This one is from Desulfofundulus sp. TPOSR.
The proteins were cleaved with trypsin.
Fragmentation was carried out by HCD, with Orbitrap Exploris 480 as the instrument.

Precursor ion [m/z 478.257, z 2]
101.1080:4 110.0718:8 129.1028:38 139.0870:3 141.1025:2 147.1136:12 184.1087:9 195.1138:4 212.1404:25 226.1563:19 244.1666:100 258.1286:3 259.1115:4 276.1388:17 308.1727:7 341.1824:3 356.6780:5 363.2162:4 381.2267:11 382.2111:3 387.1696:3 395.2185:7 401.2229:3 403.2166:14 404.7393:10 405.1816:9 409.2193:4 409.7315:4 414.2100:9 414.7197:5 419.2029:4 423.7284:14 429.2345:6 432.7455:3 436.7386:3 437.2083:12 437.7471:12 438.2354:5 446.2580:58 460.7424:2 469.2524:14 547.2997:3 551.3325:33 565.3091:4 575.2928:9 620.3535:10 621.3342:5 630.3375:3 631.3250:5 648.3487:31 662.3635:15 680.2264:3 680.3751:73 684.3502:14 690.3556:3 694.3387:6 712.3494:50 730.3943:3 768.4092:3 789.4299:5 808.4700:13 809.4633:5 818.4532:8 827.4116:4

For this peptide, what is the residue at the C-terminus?
K, that is, lysine.

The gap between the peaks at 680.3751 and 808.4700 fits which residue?
Gap: 128.0949 | Match: lysine (K) | Residue mass: 128.0950

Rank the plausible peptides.
M(+15.99)KEGIHPK
Confidence in the match: very high

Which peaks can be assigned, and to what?
* 101.1080 = immonium K
* 110.0718 = immonium H
* 129.1028 = y1-H2O
* 147.1136 = y1
* 212.1404 = b2-CH4SO
* 226.1563 = y2-H2O
* 244.1666 = y2
* 258.1286 = b2-H2O
* 259.1115 = b2-NH3
* 276.1388 = b2
* 308.1727 = internal GIH
* 341.1824 = b3-CH4SO
* 356.6780 = b6²⁺
* 363.2162 = y3-H2O
* 381.2267 = y3
* 387.1696 = b3-H2O
* 404.7393 = y7²⁺
* 405.1816 = b3
* 446.2580 = precursor-CH4SO²⁺
* 469.2524 = precursor-H2O²⁺
* 551.3325 = y5
* 575.2928 = b5
* 648.3487 = b6-CH4SO
* 662.3635 = y6-H2O
* 680.3751 = y6
* 684.3502 = a6
* 694.3387 = b6-H2O
* 712.3494 = b6
* 808.4700 = y7